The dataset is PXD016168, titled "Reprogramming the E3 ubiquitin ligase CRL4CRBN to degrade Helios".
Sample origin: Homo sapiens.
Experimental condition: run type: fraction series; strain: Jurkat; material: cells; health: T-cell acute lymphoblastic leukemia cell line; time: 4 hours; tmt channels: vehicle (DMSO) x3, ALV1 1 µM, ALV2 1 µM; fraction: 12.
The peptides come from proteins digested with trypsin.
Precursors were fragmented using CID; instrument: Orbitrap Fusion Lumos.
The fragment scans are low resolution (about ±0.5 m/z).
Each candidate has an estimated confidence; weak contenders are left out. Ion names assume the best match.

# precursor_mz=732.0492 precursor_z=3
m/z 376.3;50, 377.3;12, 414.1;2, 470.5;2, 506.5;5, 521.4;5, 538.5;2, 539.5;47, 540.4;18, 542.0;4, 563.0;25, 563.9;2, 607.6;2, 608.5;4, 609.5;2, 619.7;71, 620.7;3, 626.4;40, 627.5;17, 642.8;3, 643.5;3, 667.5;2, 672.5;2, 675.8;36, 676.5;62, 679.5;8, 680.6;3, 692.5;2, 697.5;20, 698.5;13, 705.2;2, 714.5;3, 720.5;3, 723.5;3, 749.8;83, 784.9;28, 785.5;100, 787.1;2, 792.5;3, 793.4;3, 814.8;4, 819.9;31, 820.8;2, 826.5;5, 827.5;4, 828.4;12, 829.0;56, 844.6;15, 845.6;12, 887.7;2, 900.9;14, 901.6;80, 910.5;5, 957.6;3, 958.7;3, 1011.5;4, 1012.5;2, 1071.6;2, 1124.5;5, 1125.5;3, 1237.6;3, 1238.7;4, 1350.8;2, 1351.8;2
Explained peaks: 749.8 -> b(11)++, 619.7 -> b(9)++, 376.3 -> y(1)+, 539.5 -> y(2)+, 626.4 -> y(3)+, 675.8 -> b(10)++, 784.9 -> b(12)++, 563.0 -> b(8)++, 697.5 -> y(4)+, 540.4 -> y(2)+ M+1, 627.5 -> y(3)+ M+1, 844.6 -> y(5)+, 828.4 -> b(13)++, 679.5 -> y(4)-H2O+, 826.5 -> y(5)-H2O+, 506.5 -> b(7)++, 521.4 -> y(2)-H2O+, 1124.5 -> b(8)+, 608.5 -> y(3)-H2O+, 1011.5 -> b(7)+, 1125.5 -> b(8)+ M+1, 1237.6 -> b(9)+, 957.6 -> y(6)+, 1012.5 -> b(7)+ M+1, 1350.8 -> b(10)+
Assignment: (tmt)-M(ox)NSSC(cam)ADILLFASYK(tmt)
Assignment confidence: firm
Chemical formula: C91[13C]8H158N20[15N]2O29S2; Monoisotopic mass: 2193.1216 Da; Mass error: +1.9 ppm; Protein: Pre-mRNA-processing-splicing factor 8 (PRPF8, Q6P2Q9); Position in protein: 1622-1636; Protein's organism: Homo sapiens; Order taken from the database: M1-D7